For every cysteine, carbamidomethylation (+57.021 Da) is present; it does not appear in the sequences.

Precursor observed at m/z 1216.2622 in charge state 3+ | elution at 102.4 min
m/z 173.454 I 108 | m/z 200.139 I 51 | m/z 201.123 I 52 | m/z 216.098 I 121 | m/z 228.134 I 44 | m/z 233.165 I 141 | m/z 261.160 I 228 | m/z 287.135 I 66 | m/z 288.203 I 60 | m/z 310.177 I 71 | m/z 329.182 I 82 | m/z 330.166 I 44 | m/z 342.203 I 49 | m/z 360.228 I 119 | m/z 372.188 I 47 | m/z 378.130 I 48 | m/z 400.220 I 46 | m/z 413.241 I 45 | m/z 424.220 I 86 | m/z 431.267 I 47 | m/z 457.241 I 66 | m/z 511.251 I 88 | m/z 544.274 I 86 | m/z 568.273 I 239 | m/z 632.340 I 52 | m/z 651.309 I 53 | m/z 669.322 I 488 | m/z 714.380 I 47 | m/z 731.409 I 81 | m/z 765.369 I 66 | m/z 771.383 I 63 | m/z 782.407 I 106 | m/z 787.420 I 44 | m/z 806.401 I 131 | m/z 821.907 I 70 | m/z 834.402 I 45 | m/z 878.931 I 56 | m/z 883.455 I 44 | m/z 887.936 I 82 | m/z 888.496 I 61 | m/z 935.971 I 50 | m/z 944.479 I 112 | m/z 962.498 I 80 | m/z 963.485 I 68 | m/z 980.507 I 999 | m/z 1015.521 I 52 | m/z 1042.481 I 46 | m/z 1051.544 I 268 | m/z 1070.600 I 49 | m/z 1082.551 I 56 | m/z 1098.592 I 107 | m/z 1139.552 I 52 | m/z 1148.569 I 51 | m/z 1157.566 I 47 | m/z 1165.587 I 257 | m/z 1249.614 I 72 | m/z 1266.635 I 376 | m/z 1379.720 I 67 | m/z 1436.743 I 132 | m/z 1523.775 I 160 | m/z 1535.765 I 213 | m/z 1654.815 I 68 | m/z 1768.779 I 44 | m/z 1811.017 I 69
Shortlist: not identified
Measured neutral mass: 3645.765 Da

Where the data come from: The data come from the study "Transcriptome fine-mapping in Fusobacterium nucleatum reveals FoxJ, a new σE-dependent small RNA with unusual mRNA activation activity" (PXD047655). Source organism: Fusobacterium nucleatum subsp. nucleatum ATCC 23726. Protease used: trypsin. Mass spectrometer: Orbitrap Fusion. Fragmentation method: HCD.